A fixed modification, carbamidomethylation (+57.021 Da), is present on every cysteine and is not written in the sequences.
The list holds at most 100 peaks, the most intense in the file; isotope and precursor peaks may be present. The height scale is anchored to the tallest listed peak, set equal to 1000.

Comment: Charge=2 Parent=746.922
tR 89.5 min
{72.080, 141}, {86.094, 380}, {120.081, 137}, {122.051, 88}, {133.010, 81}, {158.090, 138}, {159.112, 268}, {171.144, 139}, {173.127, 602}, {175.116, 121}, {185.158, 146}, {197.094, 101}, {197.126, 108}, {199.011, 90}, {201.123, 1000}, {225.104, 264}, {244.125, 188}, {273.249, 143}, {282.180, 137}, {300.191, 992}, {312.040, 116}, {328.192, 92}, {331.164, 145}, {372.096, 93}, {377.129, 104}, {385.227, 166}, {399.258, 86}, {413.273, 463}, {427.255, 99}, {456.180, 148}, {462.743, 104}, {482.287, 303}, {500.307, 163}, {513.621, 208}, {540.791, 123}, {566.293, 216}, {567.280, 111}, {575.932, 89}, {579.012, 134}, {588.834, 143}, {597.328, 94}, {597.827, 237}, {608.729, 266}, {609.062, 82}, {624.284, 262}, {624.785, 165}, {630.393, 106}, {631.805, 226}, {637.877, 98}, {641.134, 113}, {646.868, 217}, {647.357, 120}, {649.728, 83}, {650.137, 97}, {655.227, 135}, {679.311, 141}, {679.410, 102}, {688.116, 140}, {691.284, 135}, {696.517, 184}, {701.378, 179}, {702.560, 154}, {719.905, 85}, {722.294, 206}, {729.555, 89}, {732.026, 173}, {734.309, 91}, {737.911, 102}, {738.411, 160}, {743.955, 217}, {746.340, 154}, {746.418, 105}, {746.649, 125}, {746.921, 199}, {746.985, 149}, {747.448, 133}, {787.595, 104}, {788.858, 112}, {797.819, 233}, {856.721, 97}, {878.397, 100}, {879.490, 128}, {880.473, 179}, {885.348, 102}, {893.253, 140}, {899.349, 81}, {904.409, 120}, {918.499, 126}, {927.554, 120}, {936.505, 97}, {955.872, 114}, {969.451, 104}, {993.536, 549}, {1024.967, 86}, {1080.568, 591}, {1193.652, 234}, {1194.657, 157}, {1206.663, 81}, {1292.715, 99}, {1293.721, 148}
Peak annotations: 175.116 y1 | 566.293 y4 | 879.490 y7 | 936.505 y8 | 993.536 y9 | 1080.568 y10 | 540.791 y10^2 | 1193.652 y11 | 597.328 y11^2 | 1292.715 y12 | 646.868 y12^2 | 201.123 b2 | 300.191 b3 | 413.273 b4 | 500.307 b5 | 701.378 b8 | 927.554 b10 | 158.090 y1-17 | 918.499 y8-18 | 282.180 b3-18 | 173.127 a2 | 737.911 precursor-18^2 | 738.411 precursor-17^2 | 746.921 precursor^2 | 399.258 internal-VVLS | 72.080 Imm-V | 86.094 Imm-L/I | 1194.657 y11 13C | 1293.721 y12 13C
Possible sequences:
1. TVVLSGGSLIDYLR | almost certain
PTMs: none
Formula: C67H113N17O21
Intensity explained: 44%
Bond coverage: 9 of 13
Protein: Probable 6-phosphogluconolactonase (L484_001657, W9QUG6)

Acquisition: This one is from Morus alba. Cleaved with trypsin. Data were collected with CID fragmentation on 6550 iFunnel Q-TOF LC/MS.